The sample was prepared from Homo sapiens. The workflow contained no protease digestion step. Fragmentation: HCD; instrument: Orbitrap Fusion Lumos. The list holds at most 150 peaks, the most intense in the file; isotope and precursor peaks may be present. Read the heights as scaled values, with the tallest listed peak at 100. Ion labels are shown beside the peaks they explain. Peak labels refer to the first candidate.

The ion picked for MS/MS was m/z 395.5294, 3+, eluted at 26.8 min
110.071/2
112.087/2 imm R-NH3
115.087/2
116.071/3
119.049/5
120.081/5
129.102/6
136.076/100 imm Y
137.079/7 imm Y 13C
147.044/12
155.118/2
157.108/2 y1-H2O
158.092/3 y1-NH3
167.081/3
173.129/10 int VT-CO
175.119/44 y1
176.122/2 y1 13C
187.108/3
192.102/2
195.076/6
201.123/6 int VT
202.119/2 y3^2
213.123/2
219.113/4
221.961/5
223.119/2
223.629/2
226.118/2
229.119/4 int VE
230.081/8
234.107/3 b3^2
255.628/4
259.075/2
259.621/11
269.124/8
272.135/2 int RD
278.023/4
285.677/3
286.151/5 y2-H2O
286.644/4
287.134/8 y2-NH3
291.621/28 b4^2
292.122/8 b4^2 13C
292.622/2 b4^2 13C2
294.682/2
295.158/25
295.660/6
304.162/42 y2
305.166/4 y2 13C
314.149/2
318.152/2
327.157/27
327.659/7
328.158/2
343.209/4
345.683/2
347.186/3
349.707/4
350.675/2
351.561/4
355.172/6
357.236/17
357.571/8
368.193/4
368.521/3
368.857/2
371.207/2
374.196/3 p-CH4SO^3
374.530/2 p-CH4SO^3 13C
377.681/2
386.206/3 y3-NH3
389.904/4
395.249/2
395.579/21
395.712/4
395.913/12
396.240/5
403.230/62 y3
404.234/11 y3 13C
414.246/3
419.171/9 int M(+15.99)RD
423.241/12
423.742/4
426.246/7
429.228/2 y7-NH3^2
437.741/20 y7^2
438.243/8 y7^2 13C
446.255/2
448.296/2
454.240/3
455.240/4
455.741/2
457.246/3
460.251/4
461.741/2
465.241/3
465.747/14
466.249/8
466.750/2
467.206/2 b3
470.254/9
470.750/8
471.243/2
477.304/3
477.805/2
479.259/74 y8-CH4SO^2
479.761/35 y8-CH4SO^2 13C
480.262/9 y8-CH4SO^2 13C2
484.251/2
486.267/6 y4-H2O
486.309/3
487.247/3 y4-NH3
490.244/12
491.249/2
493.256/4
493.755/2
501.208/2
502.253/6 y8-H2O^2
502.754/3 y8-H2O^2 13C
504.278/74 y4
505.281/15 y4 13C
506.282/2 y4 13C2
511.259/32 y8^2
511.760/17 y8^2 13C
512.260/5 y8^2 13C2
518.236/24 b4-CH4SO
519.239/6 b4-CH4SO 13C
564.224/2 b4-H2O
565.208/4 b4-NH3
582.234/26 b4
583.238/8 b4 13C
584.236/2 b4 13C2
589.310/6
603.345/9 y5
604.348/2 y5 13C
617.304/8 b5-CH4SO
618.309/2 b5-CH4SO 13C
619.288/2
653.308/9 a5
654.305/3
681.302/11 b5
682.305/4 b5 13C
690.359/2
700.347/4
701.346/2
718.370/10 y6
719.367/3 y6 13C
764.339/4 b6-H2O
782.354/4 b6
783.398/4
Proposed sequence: YM(+15.99)RDVTVER
ID confidence: 99%
Lower-ranked matches: -
Modified residues: oxidation on M2
Elemental formula: C49H81N15O17S
Calculated monoisotopic mass: 1183.5656 Da
Error: +0.7 ppm
Share of listed intensity explained: 65%
Bonds covered: 8 of 8
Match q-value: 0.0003
Neutral mass: 1183.566 Da
Order not fixed by the main ion series: none